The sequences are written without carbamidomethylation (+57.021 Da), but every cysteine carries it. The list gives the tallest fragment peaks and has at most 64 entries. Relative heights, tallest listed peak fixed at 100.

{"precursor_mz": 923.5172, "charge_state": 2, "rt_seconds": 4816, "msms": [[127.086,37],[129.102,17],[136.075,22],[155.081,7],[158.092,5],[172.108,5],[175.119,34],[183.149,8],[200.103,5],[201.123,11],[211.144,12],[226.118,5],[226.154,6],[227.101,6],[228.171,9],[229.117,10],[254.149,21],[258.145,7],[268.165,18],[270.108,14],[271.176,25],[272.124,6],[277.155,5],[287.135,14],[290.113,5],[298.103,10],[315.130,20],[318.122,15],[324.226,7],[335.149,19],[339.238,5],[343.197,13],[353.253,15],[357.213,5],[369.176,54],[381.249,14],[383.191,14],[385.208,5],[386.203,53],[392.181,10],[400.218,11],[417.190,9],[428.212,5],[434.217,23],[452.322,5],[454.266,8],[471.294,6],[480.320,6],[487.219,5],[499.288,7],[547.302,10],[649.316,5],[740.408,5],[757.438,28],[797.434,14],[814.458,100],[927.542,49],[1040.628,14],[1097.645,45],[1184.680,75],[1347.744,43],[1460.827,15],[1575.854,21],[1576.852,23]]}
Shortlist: {"VK[Carbamyl]DLYSGLIGPLIVCR": 0.80, "[Carbamyl]-VKDLYSGLIGPLIVCR": 0.10}
The site of the modification is ambiguous.
Measured neutral mass: 1845.020 Da
Peak annotations for the leading candidate: int GP-CO at 127.086, imm(Y) at 136.075, int GP at 155.081, y1-NH3 at 158.092, y1 at 175.119, int PL-CO at 183.149, int DL-CO at 201.123, int PL at 211.144, int DL at 229.117, b2-NH3 at 254.149, int SGL at 258.145, int IGP at 268.165, b2 at 271.176, int LY at 277.155, int K[Carbamyl]D at 287.135, y2-NH3 at 318.122, int PLI at 324.226, y2 at 335.149, b3-NH3 at 369.176, int LIGP at 381.249, b3 at 386.203, int DLY at 392.181, int K[Carbamyl]DL at 400.218, y3-NH3 at 417.190, y3 at 434.217, a4 at 471.294, b4 at 499.288, y4 at 547.302, y6-NH3 at 740.408, y6 at 757.438, y7-NH3 at 797.434, y7 at 814.458, y8 at 927.542, y9 at 1040.628, y10 at 1097.645, y11 at 1184.680, y12 at 1347.744, y13 at 1460.827, y14 at 1575.854, y14 isotope at 1576.852

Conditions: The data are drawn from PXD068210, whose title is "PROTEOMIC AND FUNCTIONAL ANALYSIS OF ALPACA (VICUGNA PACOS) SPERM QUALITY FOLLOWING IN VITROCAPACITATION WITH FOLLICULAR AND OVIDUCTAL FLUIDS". Organism of origin: Vicugna pacos. Recorded for this sample: material: follicular fluid; time: preovulatory (7-9 mm follicles). Cleavage enzyme: trypsin. Measured on Q Exactive (HCD).